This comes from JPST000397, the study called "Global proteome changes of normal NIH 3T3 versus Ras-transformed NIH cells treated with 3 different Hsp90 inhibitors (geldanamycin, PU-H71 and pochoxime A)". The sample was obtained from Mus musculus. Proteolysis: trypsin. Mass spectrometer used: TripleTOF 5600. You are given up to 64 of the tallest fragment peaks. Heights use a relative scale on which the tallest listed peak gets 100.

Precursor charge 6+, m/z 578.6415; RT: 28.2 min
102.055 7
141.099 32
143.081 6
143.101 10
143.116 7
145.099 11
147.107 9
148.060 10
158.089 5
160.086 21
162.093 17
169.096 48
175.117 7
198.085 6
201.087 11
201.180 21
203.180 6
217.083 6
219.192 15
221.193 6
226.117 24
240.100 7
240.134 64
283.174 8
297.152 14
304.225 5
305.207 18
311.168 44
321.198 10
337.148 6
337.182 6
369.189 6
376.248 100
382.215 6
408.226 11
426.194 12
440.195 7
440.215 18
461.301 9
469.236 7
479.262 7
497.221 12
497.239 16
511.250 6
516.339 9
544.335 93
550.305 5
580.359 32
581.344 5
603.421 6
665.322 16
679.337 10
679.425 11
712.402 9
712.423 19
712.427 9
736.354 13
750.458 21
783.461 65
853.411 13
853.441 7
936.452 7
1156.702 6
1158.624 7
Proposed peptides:
- (itraq8)-APAPAAPAAAEPQAEAPAAAASSEQSVAVK(itraq8)E | good, 90%
PTMs: an iTRAQ 8-plex tag on the N-terminus and an iTRAQ 8-plex tag on K30; Chemical formula: C136[13C]14H244N40[15N]2O51; Intensity explained: 49%; Cleavages seen: 8 of 30; Species: Mus musculus; Neutral mass: 3465.805 Da
Fragment annotation:
  102.06 imm E
  148.06 y1
  240.13 int APA
  297.15 int PQA
  311.17 int APAA
  337.18 int PAPA
  376.25 b1
  426.19 int AEPQ
  469.24 int PAAAAS
  479.26 int PAAPAA
  516.34 a3
  544.34 b3
  580.36 y2
  679.43 y3
  712.43 b5
  750.46 y4
  783.46 b6